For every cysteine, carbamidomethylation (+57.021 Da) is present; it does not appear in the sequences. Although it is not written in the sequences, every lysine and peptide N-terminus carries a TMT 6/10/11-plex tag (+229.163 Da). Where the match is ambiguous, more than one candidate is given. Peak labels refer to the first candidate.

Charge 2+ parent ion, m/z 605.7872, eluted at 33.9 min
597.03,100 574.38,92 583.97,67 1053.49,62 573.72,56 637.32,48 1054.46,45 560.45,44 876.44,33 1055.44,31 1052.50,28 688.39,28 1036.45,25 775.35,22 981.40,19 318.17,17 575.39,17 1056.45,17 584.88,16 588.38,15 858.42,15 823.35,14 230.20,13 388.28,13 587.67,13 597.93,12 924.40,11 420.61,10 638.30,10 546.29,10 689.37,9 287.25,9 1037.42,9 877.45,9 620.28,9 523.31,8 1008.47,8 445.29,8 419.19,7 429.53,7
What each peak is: 523.31 y4, 637.32 y5 +N, 823.35 y7 +GE, 924.40 y8 +T, 287.25 b1 +G, 388.28 b2 +T, 445.29 b3 +G, 574.38 b4 +E, 688.39 b5 +N, 775.35 b6 +S, 876.44 b7 +T, 1036.45 b8 +C, 318.17 y2-NH3, 419.19 y3-NH3, 620.28 y5-NH3, 858.42 b7-H2O, 546.29 a4, 1008.47 a8, 597.03 parent-H2O^2, 575.39 b4+i, 638.30 y5+i, 689.37 b5+i, 877.45 b7+i, 1037.42 b8+i
Candidate: GTGENSTCR, 99%
Modifications: only the fixed ones
Elemental formula: C43[13C]4H80N15[15N]O19S
Calculated mass: 1209.5611 Da
Explained intensity: 54%
Cleavages seen: 8 of 8
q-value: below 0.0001
Protein's organism: Homo sapiens

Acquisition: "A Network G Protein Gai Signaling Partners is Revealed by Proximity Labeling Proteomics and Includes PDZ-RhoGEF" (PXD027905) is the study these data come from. The sample comes from Homo sapiens. Digestion protease: trypsin. Instrument: Orbitrap Fusion; fragmentation: CID. Low-resolution MS/MS; allow 0.5 m/z on fragment masses.